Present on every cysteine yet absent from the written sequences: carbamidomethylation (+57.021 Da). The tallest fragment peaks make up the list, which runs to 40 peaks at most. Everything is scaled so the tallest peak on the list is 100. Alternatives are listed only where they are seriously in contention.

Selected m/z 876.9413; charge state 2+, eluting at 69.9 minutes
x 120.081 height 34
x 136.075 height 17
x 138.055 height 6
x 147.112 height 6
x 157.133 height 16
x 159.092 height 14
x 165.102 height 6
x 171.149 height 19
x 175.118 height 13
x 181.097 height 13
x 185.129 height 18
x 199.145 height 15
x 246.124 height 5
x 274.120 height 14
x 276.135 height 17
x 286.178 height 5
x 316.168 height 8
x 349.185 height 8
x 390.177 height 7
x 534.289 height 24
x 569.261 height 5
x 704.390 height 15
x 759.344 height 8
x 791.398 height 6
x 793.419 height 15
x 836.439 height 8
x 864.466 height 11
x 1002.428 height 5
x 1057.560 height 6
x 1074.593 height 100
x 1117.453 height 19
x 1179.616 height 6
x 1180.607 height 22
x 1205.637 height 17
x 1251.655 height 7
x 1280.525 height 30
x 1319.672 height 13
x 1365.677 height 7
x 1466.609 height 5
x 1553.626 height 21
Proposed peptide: SAFQNMPLANQQYIK
Confidence: highly likely
Close rivals: none
Modifications: none
Molecular formula: C78H121N21O23S
Calculated monoisotopic mass: 1751.8665 Da
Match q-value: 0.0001
Source protein: Transportin-1 (LOC101246483, A0A3Q7FF18)
Position in protein: 79-93
Taxon: Solanum lycopersicum
Order taken from the database: S1-Q4, P7-L8, N10-I14
Labelled peaks: {"immonium F": 120.081, "immonium Y": 136.075, "y1": 147.112, "LA-CO internal": 157.133, "LA internal": 185.129, "FQ internal": 276.135, "FQN internal": 390.177, "y4-NH3": 534.289, "y6": 793.419, "y7": 864.466, "y9-NH3": 1057.560, "y9": 1074.593, "y10": 1205.637, "y11": 1319.672}

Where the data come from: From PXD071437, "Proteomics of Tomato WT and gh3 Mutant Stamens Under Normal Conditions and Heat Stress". The biological material was derived from Solanum lycopersicum. Experimental condition: strain: Micro-Tom; material: stamens from 10 mm floral buds. Peptides were generated by digestion with trypsin. Mass spectrometer used: Q Exactive.